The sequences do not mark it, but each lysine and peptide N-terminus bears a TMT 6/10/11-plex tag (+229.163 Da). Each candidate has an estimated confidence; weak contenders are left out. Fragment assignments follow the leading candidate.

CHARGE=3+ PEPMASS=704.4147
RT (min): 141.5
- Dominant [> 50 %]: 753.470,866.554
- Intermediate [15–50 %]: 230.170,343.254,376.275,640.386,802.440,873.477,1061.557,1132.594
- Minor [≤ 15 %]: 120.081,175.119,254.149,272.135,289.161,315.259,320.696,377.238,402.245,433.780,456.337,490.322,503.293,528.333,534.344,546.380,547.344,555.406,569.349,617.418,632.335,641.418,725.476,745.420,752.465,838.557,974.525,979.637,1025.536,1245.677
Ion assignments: y1 (175.119), y2 (289.161), y3 (402.245), y4 (503.293), y5 (632.335), y6 (745.420), y7 (802.440), y8 (873.477), y9 (974.525), y10 (1061.557), y11 (1132.594), y12 (1245.677), b1 (343.254), b3 (569.349), b4 (640.386), b5 (753.470), b6 (866.554), b7 (979.637), y2-NH3 (272.135), a1 (315.259), a5 (725.476), a6 (838.557), whole tag (230.170)
Suggested sequence: IPEALIIASTAGIETLNR - confident
Modifications: only the fixed ones
Elemental formula: C91[13C]4H164N23[15N]O29
Calculated monoisotopic mass: 2110.2201 Da
Precursor mass error: +1.0 ppm
Bonds covered: 16 of 17
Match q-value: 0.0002
Neutral mass: 2110.222 Da
Order not shown by the fragments: P2-E3

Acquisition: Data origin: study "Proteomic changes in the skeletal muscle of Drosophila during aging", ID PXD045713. The sample is from Drosophila melanogaster. Protein cleavage by trypsin. Instrument: Orbitrap Fusion, HCD.